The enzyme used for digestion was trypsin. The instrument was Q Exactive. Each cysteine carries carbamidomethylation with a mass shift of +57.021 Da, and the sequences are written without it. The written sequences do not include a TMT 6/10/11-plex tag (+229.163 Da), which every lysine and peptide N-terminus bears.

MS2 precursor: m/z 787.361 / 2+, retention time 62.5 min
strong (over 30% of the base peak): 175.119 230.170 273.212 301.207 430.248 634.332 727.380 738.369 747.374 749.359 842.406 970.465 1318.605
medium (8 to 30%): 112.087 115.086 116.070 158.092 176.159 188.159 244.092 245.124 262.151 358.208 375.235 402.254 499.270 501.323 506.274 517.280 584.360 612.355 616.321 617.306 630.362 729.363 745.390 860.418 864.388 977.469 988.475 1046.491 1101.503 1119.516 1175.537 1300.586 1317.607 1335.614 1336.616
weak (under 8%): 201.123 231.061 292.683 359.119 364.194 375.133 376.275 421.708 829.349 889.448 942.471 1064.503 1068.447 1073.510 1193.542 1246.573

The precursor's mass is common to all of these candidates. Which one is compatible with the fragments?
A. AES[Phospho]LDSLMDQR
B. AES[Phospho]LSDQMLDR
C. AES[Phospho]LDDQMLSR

C

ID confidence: 0.99
Annotation:
  112.087 immonium R-NH3
  158.092 y1-NH3
  175.119 y1
  201.123 LS internal
  230.170 cleaved tag
  231.061 DD internal
  244.092 DQ internal
  245.124 y2-NH3
  262.151 y2
  273.212 a1
  301.207 b1
  358.208 y3-NH3
  359.119 DDQ internal
  375.133 DQM internal
  375.235 y3
  402.254 a2
  430.248 b2
  499.270 b3-H3PO4
  506.274 y4
  612.355 b4-H3PO4
  616.321 y5-H2O
  617.306 y5-NH3
  634.332 y5
  727.380 b5-H3PO4
  738.369 precursor-H3PO4²⁺
  749.359 y6
  842.406 b6-H3PO4
  864.388 y7
  970.465 b7-H3PO4
  977.469 y8
  1046.491 y9-H3PO4
  1068.447 b7
  1101.503 b8-H3PO4
  1175.537 y10-H3PO4